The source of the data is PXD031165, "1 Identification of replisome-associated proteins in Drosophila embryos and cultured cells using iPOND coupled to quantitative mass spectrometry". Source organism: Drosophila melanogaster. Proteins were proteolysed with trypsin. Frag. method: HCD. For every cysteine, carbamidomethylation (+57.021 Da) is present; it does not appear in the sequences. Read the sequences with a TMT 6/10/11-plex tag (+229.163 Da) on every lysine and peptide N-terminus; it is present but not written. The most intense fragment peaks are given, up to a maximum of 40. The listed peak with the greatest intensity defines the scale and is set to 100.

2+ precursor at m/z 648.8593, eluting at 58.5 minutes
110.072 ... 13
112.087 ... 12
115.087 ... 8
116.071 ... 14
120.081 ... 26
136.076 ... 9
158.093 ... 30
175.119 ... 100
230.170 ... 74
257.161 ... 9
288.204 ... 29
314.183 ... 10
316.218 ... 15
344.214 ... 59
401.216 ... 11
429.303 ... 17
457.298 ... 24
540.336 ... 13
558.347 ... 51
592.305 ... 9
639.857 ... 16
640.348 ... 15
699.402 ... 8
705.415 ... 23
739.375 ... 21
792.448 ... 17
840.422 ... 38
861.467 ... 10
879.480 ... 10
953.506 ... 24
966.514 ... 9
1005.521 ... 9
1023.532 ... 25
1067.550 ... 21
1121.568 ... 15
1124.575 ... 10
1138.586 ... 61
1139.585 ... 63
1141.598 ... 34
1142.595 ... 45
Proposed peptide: NLTFSSSGVR (high, 99%)
Formula: C53[13C]4H94N15[15N]O18; Error: +0.3 ppm; Explained intensity: 67%; Backbone bonds with an ion: 9 of 9; Source protein: Protoporphyrinogen oxidase (Ppox, Q9U8D0); Location: 268-277; Residues whose order the peaks leave open: none
Identified fragments: 112.087 imm(R-NH3); 120.081 imm(F); 158.093 y1-NH3; 175.119 y1; 230.170 intact tag; 257.161 y2-NH3; 314.183 y3-NH3; 316.218 a1; 344.214 b1; 401.216 y4-NH3; 429.303 a2; 457.298 b2; 540.336 b3-H2O; 558.347 b3; 592.305 y6; 639.857 p-H2O^2+; 640.348 p-NH3^2+; 705.415 b4; 739.375 y7; 792.448 b5; 840.422 y8; 861.467 b6-H2O; 879.480 b6; 953.506 y9; 966.514 b7; 1005.521 b8-H2O; 1023.532 b8